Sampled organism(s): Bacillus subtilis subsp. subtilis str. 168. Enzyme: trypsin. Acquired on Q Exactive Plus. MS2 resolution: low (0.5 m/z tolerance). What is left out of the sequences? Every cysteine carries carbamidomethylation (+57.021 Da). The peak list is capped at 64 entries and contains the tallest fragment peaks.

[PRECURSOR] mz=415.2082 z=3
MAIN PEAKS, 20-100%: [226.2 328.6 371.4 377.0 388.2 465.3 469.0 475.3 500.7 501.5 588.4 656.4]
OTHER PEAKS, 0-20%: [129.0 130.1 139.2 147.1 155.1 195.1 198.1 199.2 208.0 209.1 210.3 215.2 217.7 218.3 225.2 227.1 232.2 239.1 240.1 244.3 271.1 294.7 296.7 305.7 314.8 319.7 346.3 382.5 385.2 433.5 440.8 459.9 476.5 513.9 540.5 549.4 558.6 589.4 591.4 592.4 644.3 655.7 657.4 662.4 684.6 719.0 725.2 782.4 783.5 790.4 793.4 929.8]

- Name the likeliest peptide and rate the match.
  DKAM(+15.99)GHIEAGAK - 99%

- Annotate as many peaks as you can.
  147.1 → y1
346.3 → y4
475.3 → y5
588.4 → y6
294.7 → y6++
782.4 → y8
465.3 → y9++
500.7 → y10++
377.0 → y11+++
244.3 → b2
656.4 → b6
328.6 → b6++
385.2 → b7++
513.9 → b10++
549.4 → b11++
226.2 → b2-H2O
319.7 → b6-H2O++
440.8 → b8-H2O++
540.5 → b11-H2O++
476.5 → y5 iso1
589.4 → y6 iso1
657.4 → b6 iso1